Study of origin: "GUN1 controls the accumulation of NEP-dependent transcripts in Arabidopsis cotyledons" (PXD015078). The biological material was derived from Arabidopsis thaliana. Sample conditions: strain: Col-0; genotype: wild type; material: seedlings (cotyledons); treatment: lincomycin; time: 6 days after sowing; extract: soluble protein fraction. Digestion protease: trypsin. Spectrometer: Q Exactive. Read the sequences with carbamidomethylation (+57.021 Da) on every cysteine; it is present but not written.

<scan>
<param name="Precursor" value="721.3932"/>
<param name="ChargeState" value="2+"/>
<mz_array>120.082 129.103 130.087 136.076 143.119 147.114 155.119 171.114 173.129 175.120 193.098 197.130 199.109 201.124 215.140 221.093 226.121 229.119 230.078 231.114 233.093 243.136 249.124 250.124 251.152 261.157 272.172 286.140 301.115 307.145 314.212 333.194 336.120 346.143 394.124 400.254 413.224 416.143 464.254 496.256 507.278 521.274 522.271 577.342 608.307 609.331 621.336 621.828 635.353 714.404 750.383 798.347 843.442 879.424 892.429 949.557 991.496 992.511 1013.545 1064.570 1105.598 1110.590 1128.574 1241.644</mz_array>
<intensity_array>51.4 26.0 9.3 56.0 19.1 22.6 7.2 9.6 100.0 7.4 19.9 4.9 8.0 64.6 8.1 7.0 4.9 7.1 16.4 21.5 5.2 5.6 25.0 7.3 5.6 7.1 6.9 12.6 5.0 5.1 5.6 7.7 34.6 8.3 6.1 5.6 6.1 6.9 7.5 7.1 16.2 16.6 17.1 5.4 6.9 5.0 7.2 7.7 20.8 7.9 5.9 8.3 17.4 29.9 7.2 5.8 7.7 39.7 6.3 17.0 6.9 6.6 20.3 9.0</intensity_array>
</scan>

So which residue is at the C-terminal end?
That is lysine (K).

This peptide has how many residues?
Length: 13 residues.

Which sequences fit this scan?
SILDGIEHIAM[Oxidation]VK
Match confidence: confident
Next best: none in contention

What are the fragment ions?
129.103 y1-H2O, 130.087 y1-NH3, 147.114 y1, 173.129 a2, 201.124 b2, 286.140 internal LDG, 314.212 b3, 400.254 y4-CH4SO, 413.224 y7-H2O²⁺, 464.254 y4, 507.278 y9²⁺, 577.342 y5, 621.336 y11²⁺, 714.404 y6, 843.442 y7, 1013.545 y9, 1064.570 y10-CH4SO, 1128.574 y10, 1241.644 y11